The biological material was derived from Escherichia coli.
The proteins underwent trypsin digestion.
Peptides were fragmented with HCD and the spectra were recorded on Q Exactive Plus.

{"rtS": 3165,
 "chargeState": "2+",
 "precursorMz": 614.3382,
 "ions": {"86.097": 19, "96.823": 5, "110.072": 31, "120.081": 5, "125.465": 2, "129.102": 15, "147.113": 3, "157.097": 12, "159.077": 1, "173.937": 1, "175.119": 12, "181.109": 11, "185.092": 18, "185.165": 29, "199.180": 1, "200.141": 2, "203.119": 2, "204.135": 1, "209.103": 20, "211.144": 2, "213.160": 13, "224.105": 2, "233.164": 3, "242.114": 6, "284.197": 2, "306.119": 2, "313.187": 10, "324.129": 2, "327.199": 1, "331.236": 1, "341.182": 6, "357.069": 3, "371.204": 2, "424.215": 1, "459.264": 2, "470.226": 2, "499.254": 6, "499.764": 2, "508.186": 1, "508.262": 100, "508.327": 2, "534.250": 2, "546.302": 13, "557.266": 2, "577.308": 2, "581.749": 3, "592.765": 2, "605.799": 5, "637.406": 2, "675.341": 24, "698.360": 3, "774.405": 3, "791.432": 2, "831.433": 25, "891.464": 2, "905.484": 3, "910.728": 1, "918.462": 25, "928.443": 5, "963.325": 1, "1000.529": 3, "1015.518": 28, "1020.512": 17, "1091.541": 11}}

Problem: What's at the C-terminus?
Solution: R, that is, arginine.

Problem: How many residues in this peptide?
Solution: It has 12 residues.

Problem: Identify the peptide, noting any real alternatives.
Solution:
1) VLPSGVESNVAR, 99%

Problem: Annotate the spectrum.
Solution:
- immonium L/I, 86.097
- GV-CO internal, 129.102
- GV internal, 157.097
- y1, 175.119
- PS internal, 185.092
- a2, 185.165
- LP internal, 211.144
- b2, 213.160
- PSG-H2O internal, 224.105
- PSG internal, 242.114
- PSGV internal, 341.182
- y4, 459.264
- PSGVE internal, 470.226
- y10-H2O++, 499.254
- y10++, 508.262
- y5, 546.302
- y6, 675.341
- y7, 774.405
- y8, 831.433
- y9, 918.462
- y10, 1015.518
Likely interfering peptide: HADNTLTFGPR [z=2] - b2 209.103, b3 324.129, y5 577.308, y8 905.484, y9 1020.512, y10 1091.541